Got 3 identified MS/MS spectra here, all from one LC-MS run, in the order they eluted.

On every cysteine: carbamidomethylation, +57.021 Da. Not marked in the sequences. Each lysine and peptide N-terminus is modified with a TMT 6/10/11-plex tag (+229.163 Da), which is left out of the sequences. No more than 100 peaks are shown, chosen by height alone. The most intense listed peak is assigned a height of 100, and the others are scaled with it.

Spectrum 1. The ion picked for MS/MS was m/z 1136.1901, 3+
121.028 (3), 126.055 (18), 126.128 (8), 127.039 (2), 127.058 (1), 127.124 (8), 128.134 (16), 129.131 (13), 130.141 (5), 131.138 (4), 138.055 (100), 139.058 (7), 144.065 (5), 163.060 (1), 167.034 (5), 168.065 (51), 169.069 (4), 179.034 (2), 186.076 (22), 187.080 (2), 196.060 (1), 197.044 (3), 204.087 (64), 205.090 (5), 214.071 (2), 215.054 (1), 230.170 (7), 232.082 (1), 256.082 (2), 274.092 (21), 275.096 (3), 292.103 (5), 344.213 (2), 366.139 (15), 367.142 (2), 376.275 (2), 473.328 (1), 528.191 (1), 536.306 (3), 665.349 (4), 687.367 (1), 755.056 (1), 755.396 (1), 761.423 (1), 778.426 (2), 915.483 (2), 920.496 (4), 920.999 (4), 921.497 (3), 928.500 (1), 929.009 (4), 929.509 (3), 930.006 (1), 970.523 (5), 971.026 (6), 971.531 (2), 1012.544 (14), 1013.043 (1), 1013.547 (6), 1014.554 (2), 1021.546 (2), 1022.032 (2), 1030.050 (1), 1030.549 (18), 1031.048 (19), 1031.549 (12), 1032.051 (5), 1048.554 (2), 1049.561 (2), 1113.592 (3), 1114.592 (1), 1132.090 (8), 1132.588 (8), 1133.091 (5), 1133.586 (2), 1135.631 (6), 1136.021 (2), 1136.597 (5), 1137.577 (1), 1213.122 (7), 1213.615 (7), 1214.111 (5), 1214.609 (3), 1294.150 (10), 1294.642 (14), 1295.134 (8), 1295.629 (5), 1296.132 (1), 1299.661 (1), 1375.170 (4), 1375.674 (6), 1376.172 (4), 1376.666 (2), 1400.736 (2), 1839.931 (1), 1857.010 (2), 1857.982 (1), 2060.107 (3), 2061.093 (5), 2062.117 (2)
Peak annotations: y1+ +K = 376.275 | y2+ +C = 536.306 | y3+ +E = 665.349 | y4+ +I = 778.426 | y5+ +H = 915.483 | y6+ +P = 1012.544 | y7+ +T = 1113.592 | y8+ +W = 1299.661 | b1+ +N = 344.213 | ox HexNAc fragment = 138.055 | ox HexNAc fragment = 144.065 | ox HexNAc-2H2O = 168.065 | ox HexNAc-H2O = 186.076 | ox HexNAc = 204.087 | ox NeuAc-H2O = 274.092 | ox NeuAc = 292.103 | ox HexHexNAc = 366.139 | ox Hex2HexNAc = 528.191 | Y1+++ = 687.367 | Y2+++ = 755.056 | Y0++ = 929.009 | Y1++ = 1030.549 | Y2++ = 1132.090 | Y3++ = 1213.122 | Y4++ = 1294.150 | Y5++ = 1375.170 | Y0+ = 1857.010 | intact tag = 230.170 | reporter ion = 126.128 | reporter ion = 127.124 | reporter ion = 128.134 | reporter ion = 129.131 | reporter ion = 130.141 | reporter ion = 131.138 | ox HexNAc fragment M+1 = 139.058 | ox HexNAc-2H2O M+1 = 169.069 | ox HexNAc-H2O M+1 = 187.080 | ox HexNAc M+1 = 205.090 | ox NeuAc-H2O M+1 = 275.096 | ox HexHexNAc M+1 = 367.142 | Y2+++ M+1 = 755.396 | Y0++ M+1 = 929.509 | Y0++ M+2 = 930.006 | y6+ M+1 = 1013.547 | y6+ M+2 = 1014.554 | Y1++ M+1 = 1031.048 | Y1++ M+2 = 1031.549 | Y1++ M+3 = 1032.051 | y7+ M+1 = 1114.592 | Y2++ M+1 = 1132.588 | Y2++ M+2 = 1133.091 | Y2++ M+3 = 1133.586 | Y3++ M+1 = 1213.615 | Y3++ M+2 = 1214.111 | Y3++ M+3 = 1214.609 | Y4++ M+1 = 1294.642 | Y4++ M+2 = 1295.134 | Y4++ M+3 = 1295.629 | Y5++ M+1 = 1375.674 | Y5++ M+2 = 1376.172 | Y5++ M+3 = 1376.666
Best hit: N[Glycan:HexNAc3Hex4NeuAc1]LTWTPHIECK isolated at M+1
P(correct): 90%
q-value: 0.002; Measured neutral mass: 3405.548 Da (M+1 peak)

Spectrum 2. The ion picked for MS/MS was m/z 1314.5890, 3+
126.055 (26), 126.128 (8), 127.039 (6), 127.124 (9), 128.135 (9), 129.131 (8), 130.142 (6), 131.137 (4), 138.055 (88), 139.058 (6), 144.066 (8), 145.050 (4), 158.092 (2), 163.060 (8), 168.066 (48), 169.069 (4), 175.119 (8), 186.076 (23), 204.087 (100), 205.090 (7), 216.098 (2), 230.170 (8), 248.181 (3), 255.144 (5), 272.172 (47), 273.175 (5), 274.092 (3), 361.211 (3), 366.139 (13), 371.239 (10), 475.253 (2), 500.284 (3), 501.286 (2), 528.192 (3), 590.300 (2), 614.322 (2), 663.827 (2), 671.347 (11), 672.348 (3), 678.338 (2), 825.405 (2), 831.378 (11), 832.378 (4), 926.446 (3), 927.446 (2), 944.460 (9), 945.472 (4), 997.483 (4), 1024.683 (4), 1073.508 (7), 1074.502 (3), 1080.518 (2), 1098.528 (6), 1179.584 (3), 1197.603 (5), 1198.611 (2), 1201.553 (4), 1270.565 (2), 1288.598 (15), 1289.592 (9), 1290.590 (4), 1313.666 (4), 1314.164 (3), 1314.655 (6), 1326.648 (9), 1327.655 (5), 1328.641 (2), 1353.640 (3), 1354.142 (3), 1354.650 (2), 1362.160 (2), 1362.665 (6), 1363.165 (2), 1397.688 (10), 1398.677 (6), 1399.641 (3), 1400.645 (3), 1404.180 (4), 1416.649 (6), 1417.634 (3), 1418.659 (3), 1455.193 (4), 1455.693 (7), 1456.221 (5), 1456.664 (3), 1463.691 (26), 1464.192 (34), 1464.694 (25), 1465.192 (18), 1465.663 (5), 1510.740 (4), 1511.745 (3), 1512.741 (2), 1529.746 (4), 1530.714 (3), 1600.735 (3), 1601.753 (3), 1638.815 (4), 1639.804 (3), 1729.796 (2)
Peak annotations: y1+ +R = 175.119 | y2+ +P = 272.172 | y3+ +V = 371.239 | y4+ +E = 500.284 | y5+ +N = 614.322 | y6+ +G = 671.347 | y7+ +C = 831.378 | y8+ +L = 944.460 | y9+ +E = 1073.508 | y10+ +Q = 1201.553 | y11+ +S = 1288.598 | y12+ +Q = 1416.649 | y13+ +L = 1529.746 | y15+ +EA = 1729.796 | b1+ +M = 361.211 | b2+ +N = 475.253 | y1-NH3+ = 158.092 | y2-NH3+ = 255.144 | y8-H2O+ = 926.446 | y11-H2O+ = 1270.565 | y12-NH3+ = 1399.641 | ox HexNAc fragment = 138.055 | ox HexNAc fragment = 144.066 | ox HexNAc-2H2O = 168.066 | ox HexNAc-H2O = 186.076 | ox HexNAc = 204.087 | ox HexHexNAc = 366.139 | ox Hex2HexNAc = 528.192 | Y0++ = 1362.160 | Y1++ = 1463.691 | internal-QS = 216.098 | intact tag = 230.170 | reporter ion = 126.128 | reporter ion = 127.124 | reporter ion = 128.135 | reporter ion = 129.131 | reporter ion = 130.142 | reporter ion = 131.137 | ox HexNAc fragment M+1 = 139.058 | ox HexNAc-2H2O M+1 = 169.069 | ox HexNAc M+1 = 205.090 | y2+ M+1 = 273.175 | y6+ M+1 = 672.348 | y7+ M+1 = 832.378 | y8-H2O+ M+1 = 927.446 | y9+ M+1 = 1074.502 | y11+ M+1 = 1289.592 | y11+ M+2 = 1290.590 | Y0++ M+1 = 1362.665 | Y0++ M+2 = 1363.165 | y12-NH3+ M+1 = 1400.645 | Y1++ M+1 = 1464.192 | Y1++ M+2 = 1464.694 | Y1++ M+3 = 1465.192
Best hit: MNFTATVEALQSQELCGNEVPR plus an N-glycan near 1216 Da; its composition is open, taking the precursor as the M+2 isotope peak
P(correct): 90%
Measured neutral mass: 3940.745 Da

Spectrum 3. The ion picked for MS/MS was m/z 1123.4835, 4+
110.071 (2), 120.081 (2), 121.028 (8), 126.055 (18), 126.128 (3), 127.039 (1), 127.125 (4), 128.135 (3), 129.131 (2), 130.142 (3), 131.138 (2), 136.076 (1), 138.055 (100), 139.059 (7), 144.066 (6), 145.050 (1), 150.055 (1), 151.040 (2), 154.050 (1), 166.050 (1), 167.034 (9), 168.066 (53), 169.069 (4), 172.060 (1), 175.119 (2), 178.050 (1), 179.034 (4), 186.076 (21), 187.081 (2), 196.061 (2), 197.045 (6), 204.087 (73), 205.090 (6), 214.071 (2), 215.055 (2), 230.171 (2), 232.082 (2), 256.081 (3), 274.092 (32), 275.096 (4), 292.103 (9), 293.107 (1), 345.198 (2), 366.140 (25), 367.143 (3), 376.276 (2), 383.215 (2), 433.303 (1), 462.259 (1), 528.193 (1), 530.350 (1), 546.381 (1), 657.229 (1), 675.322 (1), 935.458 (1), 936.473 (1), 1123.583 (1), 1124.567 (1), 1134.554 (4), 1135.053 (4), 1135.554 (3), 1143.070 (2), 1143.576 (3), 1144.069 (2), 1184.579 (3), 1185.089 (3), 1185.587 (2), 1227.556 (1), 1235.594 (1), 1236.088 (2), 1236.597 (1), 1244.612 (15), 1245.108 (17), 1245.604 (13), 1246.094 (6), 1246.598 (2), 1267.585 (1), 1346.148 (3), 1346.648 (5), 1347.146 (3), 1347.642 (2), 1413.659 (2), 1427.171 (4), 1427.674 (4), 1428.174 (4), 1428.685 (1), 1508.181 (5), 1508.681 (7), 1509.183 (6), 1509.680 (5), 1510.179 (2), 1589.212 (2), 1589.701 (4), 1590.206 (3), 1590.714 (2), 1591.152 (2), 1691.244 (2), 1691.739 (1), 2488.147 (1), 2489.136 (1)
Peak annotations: y1+ +R = 175.119 | y3+ +HA = 383.215 | y5+ +YE = 675.322 | y11+ = 1413.659 | b1+ +D = 345.198 | ox HexNAc fragment = 138.055 | ox HexNAc fragment = 144.066 | ox HexNAc-2H2O = 168.066 | ox HexNAc-H2O = 186.076 | ox HexNAc = 204.087 | ox NeuAc-H2O = 274.092 | ox NeuAc = 292.103 | ox HexHexNAc = 366.140 | ox HexHexNAcNeuAc = 657.229 | Y0++ = 1143.070 | Y1++ = 1244.612 | Y2++ = 1346.148 | Y3++ = 1427.171 | Y4++ = 1508.181 | Y5++ = 1589.212 | imm. H = 110.071 | imm. F = 120.081 | imm. Y = 136.076 | intact tag = 230.171 | reporter ion = 126.128 | reporter ion = 127.125 | reporter ion = 128.135 | reporter ion = 129.131 | reporter ion = 130.142 | reporter ion = 131.138 | ox HexNAc fragment M+1 = 139.059 | ox HexNAc-2H2O M+1 = 169.069 | ox HexNAc-H2O M+1 = 187.081 | ox HexNAc M+1 = 205.090 | ox NeuAc-H2O M+1 = 275.096 | ox NeuAc M+1 = 293.107 | ox HexHexNAc M+1 = 367.143 | Y0++ M+1 = 1143.576 | Y0++ M+2 = 1144.069 | Y1++ M+1 = 1245.108 | Y1++ M+2 = 1245.604 | Y1++ M+3 = 1246.094 | Y2++ M+1 = 1346.648 | Y2++ M+2 = 1347.146 | Y2++ M+3 = 1347.642 | Y3++ M+1 = 1427.674 | Y3++ M+2 = 1428.174 | Y3++ M+3 = 1428.685 | Y4++ M+1 = 1508.681 | Y4++ M+2 = 1509.183 | Y4++ M+3 = 1509.680 | Y5++ M+1 = 1589.701 | Y5++ M+2 = 1590.206 | Y5++ M+3 = 1590.714
Best hit: DAN[Glycan:HexNAc4Hex5NeuAc2]QTIFMAEFLYEHAR isolated at M+1
P(correct): 90%
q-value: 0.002; From protein: Afamin (AFM, A0A8I3NCZ8); Residues: 344-360; Taxon: Canis lupus; Measured neutral mass: 4489.905 Da (M+1 peak)

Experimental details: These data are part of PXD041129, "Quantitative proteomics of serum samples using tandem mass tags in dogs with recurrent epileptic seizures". Origin (species): Canis lupus. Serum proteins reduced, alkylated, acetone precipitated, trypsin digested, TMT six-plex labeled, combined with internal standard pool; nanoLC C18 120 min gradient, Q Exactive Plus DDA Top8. Sample details: material: serum. Peptides were produced with trypsin as the protease.